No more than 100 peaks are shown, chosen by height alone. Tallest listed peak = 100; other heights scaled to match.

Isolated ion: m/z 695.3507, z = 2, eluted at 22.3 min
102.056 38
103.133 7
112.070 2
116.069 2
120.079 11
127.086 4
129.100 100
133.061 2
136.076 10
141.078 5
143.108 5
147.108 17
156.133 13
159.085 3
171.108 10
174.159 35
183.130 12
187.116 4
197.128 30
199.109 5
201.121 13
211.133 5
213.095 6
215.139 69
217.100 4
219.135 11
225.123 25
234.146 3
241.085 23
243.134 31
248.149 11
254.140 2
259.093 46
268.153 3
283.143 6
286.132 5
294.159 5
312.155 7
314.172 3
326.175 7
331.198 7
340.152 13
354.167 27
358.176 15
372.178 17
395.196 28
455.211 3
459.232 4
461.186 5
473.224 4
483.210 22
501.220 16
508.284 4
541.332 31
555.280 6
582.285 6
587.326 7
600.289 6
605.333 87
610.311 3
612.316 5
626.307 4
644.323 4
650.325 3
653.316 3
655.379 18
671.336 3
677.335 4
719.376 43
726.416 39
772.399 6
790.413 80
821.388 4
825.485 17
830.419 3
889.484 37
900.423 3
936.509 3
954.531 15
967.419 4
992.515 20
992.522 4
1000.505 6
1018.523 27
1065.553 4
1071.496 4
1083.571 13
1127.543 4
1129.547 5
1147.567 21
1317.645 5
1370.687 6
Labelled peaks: 395.20 -> y3 | 508.28 -> y4 | 605.33 -> y5 | 719.38 -> y6 | 790.41 -> y7 | 889.48 -> y8 | 1018.52 -> y9 | 1147.57 -> y10 | 243.13 -> b2 | 372.18 -> b3 | 501.22 -> b4 | 600.29 -> b5 | 331.20 -> y3-CH4SO | 541.33 -> y5-CH4SO | 587.33 -> y5-H2O | 655.38 -> y6-CH4SO | 726.42 -> y7-CH4SO | 772.40 -> y7-H2O | 825.49 -> y8-CH4SO | 954.53 -> y9-CH4SO | 1083.57 -> y10-CH4SO | 1129.55 -> y10-H2O | 225.12 -> b2-H2O | 354.17 -> b3-H2O | 483.21 -> b4-H2O | 653.32 -> b6-H2O | 102.06 -> a1 | 215.14 -> a2 | 473.22 -> a4 | 259.09 -> int. EE
Assignment: ELEEVANPIM(ox)TK 99%
Formula: C59H100N14O22S | Calculated mass: 1388.6857 Da | Precursor error: +0.8 ppm | Bond coverage: 8 of 11 | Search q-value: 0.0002

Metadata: Protease: trypsin.